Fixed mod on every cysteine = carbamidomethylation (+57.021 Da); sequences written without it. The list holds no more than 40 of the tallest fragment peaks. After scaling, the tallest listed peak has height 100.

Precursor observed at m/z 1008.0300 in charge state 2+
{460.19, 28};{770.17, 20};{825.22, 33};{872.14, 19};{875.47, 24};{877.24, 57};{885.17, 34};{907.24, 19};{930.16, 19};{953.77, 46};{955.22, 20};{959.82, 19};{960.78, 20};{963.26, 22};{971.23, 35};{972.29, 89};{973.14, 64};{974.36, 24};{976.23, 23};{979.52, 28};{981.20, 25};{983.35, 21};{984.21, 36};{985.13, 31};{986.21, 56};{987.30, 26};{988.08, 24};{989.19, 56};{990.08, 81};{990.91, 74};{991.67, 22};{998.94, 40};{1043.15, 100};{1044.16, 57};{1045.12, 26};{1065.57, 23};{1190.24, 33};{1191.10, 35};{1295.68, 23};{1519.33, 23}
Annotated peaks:
m/z 460.19: y4
m/z 770.17: y6
m/z 885.17: y7
m/z 986.21: y8
m/z 1043.15: y9
m/z 1190.24: y10
m/z 1519.33: y13
m/z 825.22: b8
m/z 972.29: b9
m/z 998.94: p-H2O++
m/z 973.14: b9 M+1
m/z 987.30: y8 M+1
m/z 1044.16: y9 M+1
Match: IVALVTDLFGTDYFDVAR
How sure: high
Modifications: none | Monoisotopic mass: 2014.0411 Da | Error: +2.1 ppm | Share of listed intensity explained: 41% | Cleavages seen: 7 of 17 | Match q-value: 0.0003

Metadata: Digestion enzyme: trypsin. Fragmentation type: CID. MS2 resolution: low (0.5 m/z tolerance).